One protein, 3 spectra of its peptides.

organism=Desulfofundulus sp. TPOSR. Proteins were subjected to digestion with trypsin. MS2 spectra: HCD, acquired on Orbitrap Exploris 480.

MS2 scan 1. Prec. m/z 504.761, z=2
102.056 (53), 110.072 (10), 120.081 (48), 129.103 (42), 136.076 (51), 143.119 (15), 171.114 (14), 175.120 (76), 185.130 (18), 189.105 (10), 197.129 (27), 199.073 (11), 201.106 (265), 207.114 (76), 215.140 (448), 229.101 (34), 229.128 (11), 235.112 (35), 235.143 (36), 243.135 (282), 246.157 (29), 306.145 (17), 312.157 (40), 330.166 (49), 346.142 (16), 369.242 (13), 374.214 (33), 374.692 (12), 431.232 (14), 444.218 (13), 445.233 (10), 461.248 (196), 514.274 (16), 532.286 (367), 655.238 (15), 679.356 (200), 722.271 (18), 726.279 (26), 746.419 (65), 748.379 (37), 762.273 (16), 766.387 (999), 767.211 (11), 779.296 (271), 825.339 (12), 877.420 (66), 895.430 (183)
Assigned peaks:
y1 175.12
y2 246.16
y3 374.21
y4 461.25
y5 532.29
y6 679.36
y7 766.39
y8 895.43
b2 243.14
b3 330.17
y2-NH3 229.13
y4-NH3 444.22
y5-H2O 514.27
y7-H2O 748.38
y7-H2O(2+) 374.69
y8-H2O 877.42
b3-H2O 312.16
a2 215.14
internal-SFA 306.15
immonium E 102.06
immonium F 120.08
Sequence: LESFASQAR
Conf.: 0.99

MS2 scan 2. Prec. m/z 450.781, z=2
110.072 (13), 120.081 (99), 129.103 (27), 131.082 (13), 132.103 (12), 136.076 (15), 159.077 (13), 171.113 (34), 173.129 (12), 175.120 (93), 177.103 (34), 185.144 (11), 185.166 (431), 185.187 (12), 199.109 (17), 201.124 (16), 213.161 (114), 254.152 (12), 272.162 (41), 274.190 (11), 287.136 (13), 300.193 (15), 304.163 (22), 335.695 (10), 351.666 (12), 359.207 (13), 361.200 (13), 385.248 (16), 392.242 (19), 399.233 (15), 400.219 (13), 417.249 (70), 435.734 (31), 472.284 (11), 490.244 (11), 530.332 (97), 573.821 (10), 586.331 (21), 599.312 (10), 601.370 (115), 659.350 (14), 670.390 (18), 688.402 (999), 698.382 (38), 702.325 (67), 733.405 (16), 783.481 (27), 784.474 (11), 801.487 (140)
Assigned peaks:
y1 175.12
y2 304.16
y3 417.25
y4 530.33
y5 601.37
y6 688.40
y7 801.49
b2 213.16
b3 300.19
y2-NH3 287.14
y3-H2O 399.23
y3-NH3 400.22
y6-H2O 670.39
y7-H2O 783.48
y7-H2O(2+) 392.24
a2 185.17
internal-SA-CO 131.08
internal-SA 159.08
internal-LS-CO 173.13
internal-LS 201.12
internal-LSA-H2O 254.15
internal-LSA 272.16
internal-LSAL 385.25
Sequence: VLSALIER
Conf.: 0.99

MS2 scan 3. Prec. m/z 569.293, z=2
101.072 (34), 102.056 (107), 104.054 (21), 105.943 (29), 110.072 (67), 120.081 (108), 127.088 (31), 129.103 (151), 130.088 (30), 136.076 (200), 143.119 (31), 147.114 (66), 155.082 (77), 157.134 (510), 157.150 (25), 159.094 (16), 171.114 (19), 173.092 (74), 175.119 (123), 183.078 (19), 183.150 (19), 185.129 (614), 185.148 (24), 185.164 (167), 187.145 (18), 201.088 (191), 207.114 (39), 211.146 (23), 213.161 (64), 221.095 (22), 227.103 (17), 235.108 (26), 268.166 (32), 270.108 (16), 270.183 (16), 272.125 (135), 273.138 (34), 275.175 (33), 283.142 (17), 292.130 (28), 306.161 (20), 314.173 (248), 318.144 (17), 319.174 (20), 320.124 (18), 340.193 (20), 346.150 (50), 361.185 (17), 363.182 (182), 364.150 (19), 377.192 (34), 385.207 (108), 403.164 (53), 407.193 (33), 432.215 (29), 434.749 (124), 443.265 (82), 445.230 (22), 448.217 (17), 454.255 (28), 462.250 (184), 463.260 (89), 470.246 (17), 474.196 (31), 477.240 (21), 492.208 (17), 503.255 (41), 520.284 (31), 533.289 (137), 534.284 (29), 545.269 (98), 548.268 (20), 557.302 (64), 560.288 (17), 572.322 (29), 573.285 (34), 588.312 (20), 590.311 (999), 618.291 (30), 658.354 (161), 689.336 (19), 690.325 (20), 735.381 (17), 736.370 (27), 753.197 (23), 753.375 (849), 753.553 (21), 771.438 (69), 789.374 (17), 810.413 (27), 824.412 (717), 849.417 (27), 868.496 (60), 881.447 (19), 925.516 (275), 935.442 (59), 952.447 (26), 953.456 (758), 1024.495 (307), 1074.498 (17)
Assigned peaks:
y1 175.12
y2 306.16
y3 363.18
y4 462.25
y5 533.29
y6 590.31
y7 753.38
y7(2+) 377.19
y8 824.41
y9 953.46
y10 1024.50
b2 185.13
b3 314.17
b4 385.21
y6-NH3 573.29
y9-H2O 935.44
a2 157.13
precursor-H2O(2+) 560.29
internal-AV-CO 143.12
internal-AV 171.11
internal-AE-CO 173.09
internal-AE-H2O 183.08
internal-AE 201.09
internal-AY-CO 207.11
internal-YG 221.10
internal-AY 235.11
internal-AEA 272.13
internal-AYG 292.13
internal-EAY 364.15
immonium E 102.06
immonium M 104.05
immonium Y 136.08
Sequence: LAEAYGAVGMR
Conf.: 0.99

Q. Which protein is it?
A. Acetolactate synthase (SAMN02745219_01104, A0A1M6E5E3, Desulfofundulus thermosubterraneus).

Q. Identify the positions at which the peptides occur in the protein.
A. LESFASQAR (287-295), VLSALIER (323-330), LAEAYGAVGMR (494-504).

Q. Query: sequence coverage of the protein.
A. Coverage = 28/552 residues = 5%.